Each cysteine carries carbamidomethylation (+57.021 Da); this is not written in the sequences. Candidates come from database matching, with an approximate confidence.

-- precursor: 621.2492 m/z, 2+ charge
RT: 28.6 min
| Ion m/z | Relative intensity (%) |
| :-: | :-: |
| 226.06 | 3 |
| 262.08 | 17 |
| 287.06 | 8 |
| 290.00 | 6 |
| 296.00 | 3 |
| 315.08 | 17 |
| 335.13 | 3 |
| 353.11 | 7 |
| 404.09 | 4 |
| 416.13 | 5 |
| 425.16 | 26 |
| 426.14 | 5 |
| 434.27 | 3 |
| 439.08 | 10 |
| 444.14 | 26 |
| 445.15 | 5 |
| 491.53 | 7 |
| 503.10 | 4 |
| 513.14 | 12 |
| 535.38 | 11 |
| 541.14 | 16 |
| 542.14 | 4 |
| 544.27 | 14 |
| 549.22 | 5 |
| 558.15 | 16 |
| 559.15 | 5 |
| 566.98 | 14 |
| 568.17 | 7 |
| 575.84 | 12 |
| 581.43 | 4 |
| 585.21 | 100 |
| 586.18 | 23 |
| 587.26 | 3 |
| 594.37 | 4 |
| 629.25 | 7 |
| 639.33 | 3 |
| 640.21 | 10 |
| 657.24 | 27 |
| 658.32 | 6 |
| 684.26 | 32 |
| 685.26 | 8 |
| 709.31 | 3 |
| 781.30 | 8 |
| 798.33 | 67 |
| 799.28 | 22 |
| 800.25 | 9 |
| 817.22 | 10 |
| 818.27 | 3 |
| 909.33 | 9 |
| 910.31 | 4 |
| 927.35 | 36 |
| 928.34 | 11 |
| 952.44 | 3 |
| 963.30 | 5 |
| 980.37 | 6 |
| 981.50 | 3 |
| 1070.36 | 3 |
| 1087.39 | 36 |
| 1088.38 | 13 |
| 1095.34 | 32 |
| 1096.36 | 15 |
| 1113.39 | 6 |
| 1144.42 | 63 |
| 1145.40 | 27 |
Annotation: y2 = 262.08 | y3 = 425.16 | y4 = 585.21 | y5 = 684.26 | y6 = 798.33 | y7 = 927.35 | y8 = 1087.39 | y8++ = 544.27 | y9 = 1144.42 | b3 = 315.08 | b4 = 444.14 | b5 = 558.15 | b6 = 657.24 | b7 = 817.22 | b8 = 980.37 | b9 = 1095.34 | y6-NH3 = 781.30 | y7-H2O = 909.33 | y8-NH3 = 1070.36 | y8-H2O++ = 535.38 | b5-NH3 = 541.14 | b6-H2O = 639.33 | b6-NH3 = 640.21 | b8-NH3 = 963.30 | a3 = 287.06 | a4 = 416.13 | a6 = 629.25 | b4 13C = 445.15 | b5-NH3 13C = 542.14 | b5 13C = 559.15 | y4 13C = 586.18 | b6 13C = 658.32 | y5 13C = 685.26 | b7 13C = 818.27 | y7 13C = 928.34 | b8 13C = 981.50 | y8 13C = 1088.38 | b9 13C = 1096.36 | y9 13C = 1145.40
Likeliest peptide: PGCENVCYDK [very high, 99%]
Modified residues: only the fixed ones; Chemical formula: C50H76N14O19S2; Error: -1.1 ppm; Cleavages seen: 9 of 9; Neutral mass: 1240.484 Da; Termini: one end was not made by the enzyme; Order not fixed by the main ion series: none

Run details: Species listed for the study: Mus musculus and Rattus norvegicus. Sample conditions: material: brain membrane fraction; treatment: affinity purification with anti-NXPH3; method: Orbitrap Elite, CID top10. The digest was prepared with trypsin. Peptide fragmentation: CID. Fragments were measured at unit resolution, so match them within 0.5 m/z.